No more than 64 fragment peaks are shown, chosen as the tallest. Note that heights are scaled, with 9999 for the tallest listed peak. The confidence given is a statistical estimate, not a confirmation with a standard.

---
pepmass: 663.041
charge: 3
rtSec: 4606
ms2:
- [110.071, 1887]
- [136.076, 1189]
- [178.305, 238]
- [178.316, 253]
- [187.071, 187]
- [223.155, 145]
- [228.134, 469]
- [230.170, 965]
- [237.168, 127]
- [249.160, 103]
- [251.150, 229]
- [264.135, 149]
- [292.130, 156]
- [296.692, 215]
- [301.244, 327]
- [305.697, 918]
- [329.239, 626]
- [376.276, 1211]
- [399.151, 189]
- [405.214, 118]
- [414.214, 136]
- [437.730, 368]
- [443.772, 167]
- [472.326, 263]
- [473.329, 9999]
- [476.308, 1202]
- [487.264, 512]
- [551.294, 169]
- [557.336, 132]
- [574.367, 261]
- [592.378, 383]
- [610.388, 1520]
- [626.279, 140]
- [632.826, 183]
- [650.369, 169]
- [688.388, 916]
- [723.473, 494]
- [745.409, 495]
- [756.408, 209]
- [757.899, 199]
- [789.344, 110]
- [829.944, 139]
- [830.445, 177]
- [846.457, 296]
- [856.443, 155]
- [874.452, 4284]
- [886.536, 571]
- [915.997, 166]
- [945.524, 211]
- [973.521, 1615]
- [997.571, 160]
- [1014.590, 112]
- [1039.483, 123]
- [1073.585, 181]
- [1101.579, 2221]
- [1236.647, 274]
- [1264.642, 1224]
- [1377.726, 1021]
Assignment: (+229.16)-VFPN(+0.98)GEVQYLHPK(+229.16)
Chance of being right: 0.98
Lower-ranked matches: none in contention
Chemical formula: C88[13C]8H145N19[15N]2O24
Matched intensity: 93%
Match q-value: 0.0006
Observed mass: 1986.101 Da
Stretches of unproven order: P3-N4
Peak assignments:
- imm(H), 110.071
- imm(Y), 136.076
- internal GE, 187.071
- internal LH-CO, 223.155
- internal VQ, 228.134
- whole tag, 230.170
- y2++, 237.168
- internal LH, 251.150
- internal QY-CO, 264.135
- internal QY, 292.130
- a1, 301.244
- y3++, 305.697
- b1, 329.239
- y1, 376.276
- internal PN(+0.98)GE, 399.151
- internal QYL, 405.214
- internal YLH, 414.214
- y5++, 443.772
- y2, 473.329
- b2, 476.308
- y7++, 557.336
- y3-H2O, 592.378
- y3, 610.388
- internal PN(+0.98)GEVQ, 626.279
- y9++, 650.369
- b4, 688.388
- y4, 723.473
- b5, 745.409
- y11++, 756.408
- b11++, 757.899
- y12++, 829.944
- y12++ 13C, 830.445
- a6, 846.457
- b6-H2O, 856.443
- b6, 874.452
- y5, 886.536
- a7, 945.524
- b7, 973.521
- y6-NH3, 997.571
- y6, 1014.590
- a8, 1073.585
- b8, 1101.579
- a9, 1236.647
- b9, 1264.642
- b10, 1377.726

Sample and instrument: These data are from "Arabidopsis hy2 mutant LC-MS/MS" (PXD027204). Sample: Arabidopsis thaliana. Recorded for this sample: strain: Col-4; material: seedlings; genotype: wild type; medium: half-strength Murashige and Skoog, 1% sucrose, agar; fraction: 5. Proteolysis was carried out with trypsin. For these measurements the instrument was Orbitrap Fusion Lumos and fragmentation was done by HCD.